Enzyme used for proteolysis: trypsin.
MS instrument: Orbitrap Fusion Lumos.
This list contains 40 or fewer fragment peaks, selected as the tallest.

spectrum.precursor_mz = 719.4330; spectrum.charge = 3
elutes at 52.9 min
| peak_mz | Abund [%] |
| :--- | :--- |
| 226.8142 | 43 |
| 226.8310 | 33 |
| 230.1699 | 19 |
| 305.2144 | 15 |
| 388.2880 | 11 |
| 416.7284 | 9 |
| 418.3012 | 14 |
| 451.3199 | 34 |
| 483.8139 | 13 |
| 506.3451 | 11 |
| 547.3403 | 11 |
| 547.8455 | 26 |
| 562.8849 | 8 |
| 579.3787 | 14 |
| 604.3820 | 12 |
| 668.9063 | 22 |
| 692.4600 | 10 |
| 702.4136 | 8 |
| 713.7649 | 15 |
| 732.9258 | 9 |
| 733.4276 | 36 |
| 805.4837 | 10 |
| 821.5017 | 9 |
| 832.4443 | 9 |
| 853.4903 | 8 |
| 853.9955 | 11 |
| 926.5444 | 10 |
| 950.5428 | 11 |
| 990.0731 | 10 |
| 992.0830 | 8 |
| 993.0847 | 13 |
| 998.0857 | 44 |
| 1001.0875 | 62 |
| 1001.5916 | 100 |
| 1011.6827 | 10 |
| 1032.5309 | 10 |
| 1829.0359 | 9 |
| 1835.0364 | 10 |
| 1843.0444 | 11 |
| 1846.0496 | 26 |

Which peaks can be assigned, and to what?
451.3199 [y1 +K(tmtpro)], 1011.6827 [y4 +GAK(tmtpro)], 506.3451 [y4++], 562.8849 [y5++ +L], 805.4837 [y10++], 418.3012 [b1 +(tmtpro)-L], 547.3403 [b2 +E], 832.4443 [b5 +GNN], 1032.5309 [b7 +AE], 853.4903 [b11++], 713.7649 [parent-NH3+++], 305.2144 [whole tag], 853.9955 [b11++ iso1]

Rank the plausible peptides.
(tmtpro)-LEGNNAELGAK(tmtpro)K(tmtpro)
Confidence: very strong

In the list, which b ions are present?
b1, b2, b5, b7 and b11.

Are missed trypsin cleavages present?
Count: 1. Location: after K11.

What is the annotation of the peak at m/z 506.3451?
The peak at m/z 506.3451 is y4++: the last 4 residues (GAKK), charge 2+.